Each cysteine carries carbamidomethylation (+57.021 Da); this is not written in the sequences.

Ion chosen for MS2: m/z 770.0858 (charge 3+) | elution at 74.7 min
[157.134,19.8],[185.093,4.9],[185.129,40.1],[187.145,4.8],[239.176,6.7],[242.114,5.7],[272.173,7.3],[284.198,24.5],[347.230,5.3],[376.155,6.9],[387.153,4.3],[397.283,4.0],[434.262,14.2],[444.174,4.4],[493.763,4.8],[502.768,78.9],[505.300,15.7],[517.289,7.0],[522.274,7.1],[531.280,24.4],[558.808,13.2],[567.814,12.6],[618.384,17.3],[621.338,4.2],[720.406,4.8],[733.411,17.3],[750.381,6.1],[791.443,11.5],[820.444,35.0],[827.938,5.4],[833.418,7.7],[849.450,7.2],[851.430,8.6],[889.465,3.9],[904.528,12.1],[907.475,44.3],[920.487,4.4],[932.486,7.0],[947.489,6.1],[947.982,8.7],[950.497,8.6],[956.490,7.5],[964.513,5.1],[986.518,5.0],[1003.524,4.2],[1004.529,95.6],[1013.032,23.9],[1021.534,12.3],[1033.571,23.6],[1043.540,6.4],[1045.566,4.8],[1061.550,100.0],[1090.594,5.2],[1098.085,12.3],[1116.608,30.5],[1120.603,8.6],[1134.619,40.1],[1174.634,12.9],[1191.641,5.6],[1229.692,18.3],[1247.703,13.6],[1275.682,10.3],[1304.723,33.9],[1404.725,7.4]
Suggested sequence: LAVLQEHLETLGPSSDLASTVK, probability 99%
Modifications: none | Theoretical neutral mass: 2307.2322 Da | Mass error: +1.5 ppm | Explained intensity: 87% | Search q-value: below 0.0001 | Protein: Cytoskeleton-associated protein 4 (I79_017443, G3I220) | Residues: 179-200
Matched peaks:
157.134,a2
185.093,internal PS
185.129,b2
242.114,internal GPS
284.198,b3
347.230,y3
387.153,internal PSSD
397.283,b4
434.262,y4
493.763,y10-H2O^2
502.768,y10^2
505.300,y5
517.289,b9^2
522.274,y11-H2O^2
531.280,y11^2
558.808,b10-H2O^2
567.814,b10^2
618.384,y6
733.411,y7
791.443,b7
820.444,y8
827.938,y16^2
889.465,y9-H2O
904.528,b8
907.475,y9
947.489,y18-H2O^2
947.982,y18-NH3^2
956.490,y18^2
986.518,y10-H2O
1004.529,y10
1013.032,y19^2
1033.571,b9
1043.540,y11-H2O
1061.550,y11
1098.085,y21^2
1116.608,b10-H2O
1134.619,b10
1174.634,y12
1229.692,b11-H2O
1247.703,b11
1275.682,y13
1304.723,b12
1404.725,y14

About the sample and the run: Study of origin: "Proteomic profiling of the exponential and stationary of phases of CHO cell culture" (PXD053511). Sample from Cricetulus griseus. The peptides result from digestion with trypsin. Recorded with HCD fragmentation (instrument: Orbitrap Eclipse).